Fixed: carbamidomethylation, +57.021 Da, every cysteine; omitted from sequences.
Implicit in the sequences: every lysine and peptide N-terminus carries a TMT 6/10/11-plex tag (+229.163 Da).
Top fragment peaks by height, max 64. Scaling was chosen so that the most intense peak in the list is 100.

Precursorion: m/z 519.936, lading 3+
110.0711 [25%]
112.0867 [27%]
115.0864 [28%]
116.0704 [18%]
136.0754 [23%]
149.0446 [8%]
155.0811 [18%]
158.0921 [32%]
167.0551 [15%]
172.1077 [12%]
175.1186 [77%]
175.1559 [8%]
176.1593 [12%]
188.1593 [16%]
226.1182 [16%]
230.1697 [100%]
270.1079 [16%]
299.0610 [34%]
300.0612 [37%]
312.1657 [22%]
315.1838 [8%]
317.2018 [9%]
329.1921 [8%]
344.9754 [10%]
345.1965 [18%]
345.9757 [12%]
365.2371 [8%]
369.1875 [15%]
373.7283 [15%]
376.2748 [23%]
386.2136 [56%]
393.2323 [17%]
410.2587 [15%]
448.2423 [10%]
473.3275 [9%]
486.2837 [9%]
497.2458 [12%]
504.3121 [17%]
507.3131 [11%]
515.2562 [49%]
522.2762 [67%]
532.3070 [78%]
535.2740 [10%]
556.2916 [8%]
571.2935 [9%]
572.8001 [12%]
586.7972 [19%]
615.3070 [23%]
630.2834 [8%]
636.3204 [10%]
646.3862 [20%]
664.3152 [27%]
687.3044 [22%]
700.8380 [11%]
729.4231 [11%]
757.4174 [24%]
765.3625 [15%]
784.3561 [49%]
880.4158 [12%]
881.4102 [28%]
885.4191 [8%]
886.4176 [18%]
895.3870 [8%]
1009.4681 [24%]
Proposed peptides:
- YRPQPGDEGPGR: 0.99
Modifications: only the fixed ones
Theoretical neutral mass: 1556.7898 Da
Matched intensity: 61%
Bond coverage: 10 of 11
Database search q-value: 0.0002
Protein match: DnaJ homolog subfamily C member 25 (DNAJC25, Q9H1X3)
Organism: Homo sapiens
Marked peaks:
* 230.1697 = whole tag
* 532.3070 = b2-17
* 175.1186 = y1
* 522.2762 = b7^2
* 386.2136 = y4
* 515.2562 = y5
* 784.3561 = y8
* 158.0921 = y1-17
* 112.0867 = imm(R-17)
* 1009.4681 = y10
* 757.4174 = b4-17
* 615.3070 = b9^2
* 136.0754 = imm(Y)
* 687.3044 = y7
* 312.1657 = y3-17
* 646.3862 = b3
* 586.7972 = b8^2
* 155.0811 = internal PG
* 393.2323 = b1
* 270.1079 = internal PGD
* 226.1182 = internal PQ
* 369.1875 = y4-17
* 497.2458 = y5-18
* 329.1921 = y3
* 315.1838 = b3-17^2
* 365.2371 = a1
* 895.3870 = y9-17
* 630.2834 = y6

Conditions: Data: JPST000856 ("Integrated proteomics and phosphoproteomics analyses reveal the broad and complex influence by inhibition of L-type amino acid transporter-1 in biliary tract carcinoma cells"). The material is from Homo sapiens. Peptides were produced with trypsin as the protease. The mass spectrometer used for acquisition was Q Exactive.